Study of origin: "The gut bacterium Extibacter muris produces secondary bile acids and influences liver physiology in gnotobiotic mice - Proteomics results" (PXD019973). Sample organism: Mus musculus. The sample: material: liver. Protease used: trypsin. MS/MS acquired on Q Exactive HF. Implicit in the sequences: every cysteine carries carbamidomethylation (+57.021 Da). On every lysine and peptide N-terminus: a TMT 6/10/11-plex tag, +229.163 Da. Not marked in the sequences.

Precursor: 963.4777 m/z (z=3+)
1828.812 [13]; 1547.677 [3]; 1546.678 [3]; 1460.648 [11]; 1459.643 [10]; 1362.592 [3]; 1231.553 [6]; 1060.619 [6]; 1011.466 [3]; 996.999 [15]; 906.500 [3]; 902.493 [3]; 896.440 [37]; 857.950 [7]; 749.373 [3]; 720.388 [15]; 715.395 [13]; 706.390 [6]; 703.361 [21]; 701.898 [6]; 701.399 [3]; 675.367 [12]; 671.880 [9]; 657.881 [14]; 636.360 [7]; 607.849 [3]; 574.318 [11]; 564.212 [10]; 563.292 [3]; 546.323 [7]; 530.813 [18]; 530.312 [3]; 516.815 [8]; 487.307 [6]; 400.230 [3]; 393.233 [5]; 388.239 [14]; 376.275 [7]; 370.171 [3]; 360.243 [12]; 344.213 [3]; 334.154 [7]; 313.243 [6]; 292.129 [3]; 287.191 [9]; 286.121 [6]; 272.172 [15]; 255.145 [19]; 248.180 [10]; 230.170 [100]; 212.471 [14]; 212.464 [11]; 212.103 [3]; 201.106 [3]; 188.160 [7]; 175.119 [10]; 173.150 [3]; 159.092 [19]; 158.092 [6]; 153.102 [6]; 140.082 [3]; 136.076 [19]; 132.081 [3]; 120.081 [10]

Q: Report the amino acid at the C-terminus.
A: Arginine (R).

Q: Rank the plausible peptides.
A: GTWEKPGGASPMGYDFWYQPR (99%)

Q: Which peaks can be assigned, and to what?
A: imm. F 120.081; imm. Y 136.076; y(1)-NH3 158.092; imm. W 159.092; y(1) 175.119; int(PGG) 212.103; cleaved tag 230.170; y(2)-NH3 255.145; y(2) 272.172; int(PMG) 286.121; b(1) 287.191; int(YQ) 292.129; int(FW) 334.154; a(2) 360.243; int(PGGAS) 370.171; b(2) 388.239; y(3) 400.230; int(EK) 487.307; b(5)++ 530.813; a(3) 546.323; y(4) 563.292; int(PMGYD) 564.212; b(3) 574.318; b(7)++ 607.849; b(8)++ 636.360; b(9)++ 671.880; a(4) 675.367; b(4) 703.361; b(10)-H2O++ 706.390; b(10)++ 715.395; y(5) 749.373; b(13)++ 857.950; y(6) 896.440; b(15)++ 996.999; y(7) 1011.466; b(5) 1060.619; y(9) 1231.553; y(10) 1362.592; y(11) 1459.643; y(11) isotope 1460.648; y(12) 1546.678; y(12) isotope 1547.677; y(16) 1828.812

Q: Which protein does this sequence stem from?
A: Selenium-binding protein 2 (Selenbp2, Q63836), residues 175 to 195.

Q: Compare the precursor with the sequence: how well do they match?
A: m/z (calc) = 963.4792; error = -1.6 ppm.

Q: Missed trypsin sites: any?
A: No, none.